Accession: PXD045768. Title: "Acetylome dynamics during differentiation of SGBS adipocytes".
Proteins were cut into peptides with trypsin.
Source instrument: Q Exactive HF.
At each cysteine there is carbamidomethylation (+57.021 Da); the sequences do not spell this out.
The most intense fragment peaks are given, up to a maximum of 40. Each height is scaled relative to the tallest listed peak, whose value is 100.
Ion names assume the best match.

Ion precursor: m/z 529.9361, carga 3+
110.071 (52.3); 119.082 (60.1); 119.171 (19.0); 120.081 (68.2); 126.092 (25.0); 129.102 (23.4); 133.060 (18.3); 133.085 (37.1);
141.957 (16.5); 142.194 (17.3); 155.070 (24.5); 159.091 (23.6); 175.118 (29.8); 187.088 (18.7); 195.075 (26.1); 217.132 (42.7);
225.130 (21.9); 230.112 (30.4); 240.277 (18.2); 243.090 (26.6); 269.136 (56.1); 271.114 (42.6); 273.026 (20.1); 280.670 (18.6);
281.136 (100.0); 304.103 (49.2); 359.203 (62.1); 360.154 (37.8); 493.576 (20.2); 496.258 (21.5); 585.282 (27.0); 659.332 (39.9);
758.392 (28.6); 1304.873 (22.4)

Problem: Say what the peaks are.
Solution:
175.118	y1
359.203	y3
496.258	y4
659.332	y5
758.392	y6
230.112	b2
360.154	PFD internal
110.071	immonium H
120.081	immonium F

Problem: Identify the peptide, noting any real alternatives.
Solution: TQPFDLQVYHPSR
Est. probability: 0.99

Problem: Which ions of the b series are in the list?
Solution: b2.

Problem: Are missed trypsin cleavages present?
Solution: None.

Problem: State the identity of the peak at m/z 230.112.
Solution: The peak at m/z 230.112 is assigned to b2, which represents the first 2 residues (TQ), charge 1+.

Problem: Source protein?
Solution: Prolow-density lipoprotein receptor-related protein 1 (LRP1, Q07954), residues 1520 to 1532.